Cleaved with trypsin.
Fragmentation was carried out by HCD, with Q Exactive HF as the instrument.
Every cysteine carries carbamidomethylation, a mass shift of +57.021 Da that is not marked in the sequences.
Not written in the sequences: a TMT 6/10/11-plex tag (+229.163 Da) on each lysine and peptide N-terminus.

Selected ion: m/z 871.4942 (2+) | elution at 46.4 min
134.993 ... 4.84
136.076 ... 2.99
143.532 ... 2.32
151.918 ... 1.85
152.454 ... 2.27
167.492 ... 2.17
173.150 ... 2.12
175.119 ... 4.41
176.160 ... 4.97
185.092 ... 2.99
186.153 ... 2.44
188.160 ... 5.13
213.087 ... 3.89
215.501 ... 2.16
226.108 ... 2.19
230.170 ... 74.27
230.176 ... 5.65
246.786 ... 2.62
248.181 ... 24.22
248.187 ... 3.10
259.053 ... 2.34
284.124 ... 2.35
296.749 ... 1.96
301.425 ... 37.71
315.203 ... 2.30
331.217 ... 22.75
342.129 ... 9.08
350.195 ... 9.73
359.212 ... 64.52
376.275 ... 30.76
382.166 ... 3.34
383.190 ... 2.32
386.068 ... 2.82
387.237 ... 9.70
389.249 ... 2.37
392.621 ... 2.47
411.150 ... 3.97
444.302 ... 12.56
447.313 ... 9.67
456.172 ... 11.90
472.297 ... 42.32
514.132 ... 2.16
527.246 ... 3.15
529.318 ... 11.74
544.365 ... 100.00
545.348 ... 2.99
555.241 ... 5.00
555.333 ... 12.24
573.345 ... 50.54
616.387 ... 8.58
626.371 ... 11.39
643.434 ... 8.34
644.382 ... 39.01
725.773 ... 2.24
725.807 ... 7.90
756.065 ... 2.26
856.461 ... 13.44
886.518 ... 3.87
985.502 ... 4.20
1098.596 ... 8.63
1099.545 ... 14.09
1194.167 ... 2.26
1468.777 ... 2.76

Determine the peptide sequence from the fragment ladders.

Precursor at m/z 871.4942 and 2+, hence neutral mass 1740.974 Da.

Reading from the C-terminal end, the y series starts at water plus a proton (19.018):
y1 376.275: +357.257 = K(+229.16)
y2 447.313: +71.038 = A
y3 544.365: +97.052 = P
y4 643.434: +99.069 = V
y6 886.518: +243.084 = possibly D + Q, or E + N, or G + W
y8 1098.596: +212.078 = possibly D + P
Gap from the last y ion to MH+: 643.39 = unidentified residues

b-ion series, N-terminus onward, starting at 1.007 (a proton):
b1 359.212: +358.205 = E with the terminal +229.16
b2 472.297: +113.085 = L/I
b3 573.345: +101.048 = T
b4 644.382: +71.037 = A
b6 856.461: +212.079 = possibly D + P
b7 985.502: +129.041 = E
b8 1099.545: +114.043 = N

So far the sequence reads ELTA{212.079}ENVPAK, with masses in place of the unread parts. Any L could be I.

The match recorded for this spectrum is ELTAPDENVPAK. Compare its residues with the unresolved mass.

The gap of 212.079 is PD, calculated 212.080.
The peptide's calculated mass is 1740.966 Da.

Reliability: 0.99
Peak labels:
185.092  int PD-CO
213.087  int PD
230.170  whole tag
284.124  int APD
331.217  a1
342.129  int PDE
359.212  b1
376.275  y1
444.302  a2
447.313  y2
456.172  int PDEN
472.297  b2
544.365  y3
545.348  a3
555.241  int PDENV
555.333  b3-H2O
573.345  b3
616.387  a4
626.371  b4-H2O
643.434  y4
644.382  b4
856.461  b6
886.518  y6
985.502  b7
1098.596  y8
1099.545  b8